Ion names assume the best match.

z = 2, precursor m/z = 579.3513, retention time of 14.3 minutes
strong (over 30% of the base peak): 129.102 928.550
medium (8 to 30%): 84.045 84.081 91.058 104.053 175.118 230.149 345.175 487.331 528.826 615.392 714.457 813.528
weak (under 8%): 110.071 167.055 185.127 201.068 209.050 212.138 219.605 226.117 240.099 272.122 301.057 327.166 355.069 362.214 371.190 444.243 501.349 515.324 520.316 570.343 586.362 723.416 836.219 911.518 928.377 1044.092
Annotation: 175.118 y1, 487.331 y4, 615.392 y5, 714.457 y6, 813.528 y7, 928.550 y8, 528.826 y9++, 230.149 b2, 345.175 b3, 444.243 b4, 911.518 y8-NH3, 520.316 y9-NH3++, 212.138 b2-H2O, 327.166 b3-H2O, 570.343 p-H2O++, 185.127 int AL, 84.045 Imm-Q-NH3, 84.081 Imm-K-NH3
Sequence: TKDVVQALKR
Conf.: 0.99
Chemical formula: C50H92N16O15
Calculated mass: 1156.6928 Da
Precursor error: -4.1 ppm
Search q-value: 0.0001
Protein: Putative Regulator protein, AsnC family (NITMOv2_2239, A0A0K2GCH1)
Measured neutral mass: 1156.688 Da

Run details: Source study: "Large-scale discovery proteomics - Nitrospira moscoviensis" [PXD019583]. Biological source: Nitrospira moscoviensis. Sample conditions: run type: fraction series; strain: M-1; genome: NZ_CP011801.1; material: cells; medium: NOB mineral salts medium with nitrite; setting: membrane bioreactor, steady state; extract: soluble protein fraction, high pH reversed-phase fractionated; fraction: high pH fraction 4. The proteins had been digested by trypsin. Recorded on Q Exactive.